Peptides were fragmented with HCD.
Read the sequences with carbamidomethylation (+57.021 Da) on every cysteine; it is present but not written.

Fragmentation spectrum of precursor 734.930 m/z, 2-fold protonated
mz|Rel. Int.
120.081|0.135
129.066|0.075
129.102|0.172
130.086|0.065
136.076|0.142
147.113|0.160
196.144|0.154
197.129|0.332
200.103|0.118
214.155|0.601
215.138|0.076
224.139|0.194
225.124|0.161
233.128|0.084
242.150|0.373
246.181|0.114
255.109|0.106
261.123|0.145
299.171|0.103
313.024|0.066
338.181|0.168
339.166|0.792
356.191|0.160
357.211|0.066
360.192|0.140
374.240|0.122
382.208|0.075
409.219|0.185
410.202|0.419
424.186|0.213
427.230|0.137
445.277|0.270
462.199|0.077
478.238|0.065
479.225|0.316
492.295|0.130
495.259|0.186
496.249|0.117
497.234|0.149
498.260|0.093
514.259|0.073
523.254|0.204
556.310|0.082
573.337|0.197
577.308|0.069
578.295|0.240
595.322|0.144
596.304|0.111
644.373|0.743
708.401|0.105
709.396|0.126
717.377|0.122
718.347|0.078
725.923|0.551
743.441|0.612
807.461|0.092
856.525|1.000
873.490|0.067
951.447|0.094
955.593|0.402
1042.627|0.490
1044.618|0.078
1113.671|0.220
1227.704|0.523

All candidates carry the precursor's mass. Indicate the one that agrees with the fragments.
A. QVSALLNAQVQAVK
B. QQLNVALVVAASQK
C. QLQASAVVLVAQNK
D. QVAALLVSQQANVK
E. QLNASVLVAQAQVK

E fits best. Ion types: b and y; matched: 4 for A, 1 for B, 3 for C, 4 for D and 16 for E.

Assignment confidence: secure, 99%
Ion assignments:
- y1-H2O, 129.102
- y1-NH3, 130.086
- y1, 147.113
- AQ internal, 200.103
- a2, 214.155
- b2-H2O, 224.139
- b2-NH3, 225.124
- b2, 242.150
- y2, 246.181
- LNA internal, 299.171
- b3-H2O, 338.181
- b3-NH3, 339.166
- b3, 356.191
- y3-NH3, 357.211
- y3, 374.240
- b4-H2O, 409.219
- b4-NH3, 410.202
- b4, 427.230
- y4, 445.277
- b5-H2O, 496.249
- b5-NH3, 497.234
- b5, 514.259
- y5-NH3, 556.310
- y5, 573.337
- b6-H2O, 595.322
- b6-NH3, 596.304
- y6, 644.373
- b7-H2O, 708.401
- parent-H2O²⁺, 725.923
- y7, 743.441
- y8, 856.525
- y9, 955.593
- y10, 1042.627
- y11, 1113.671
- y12, 1227.704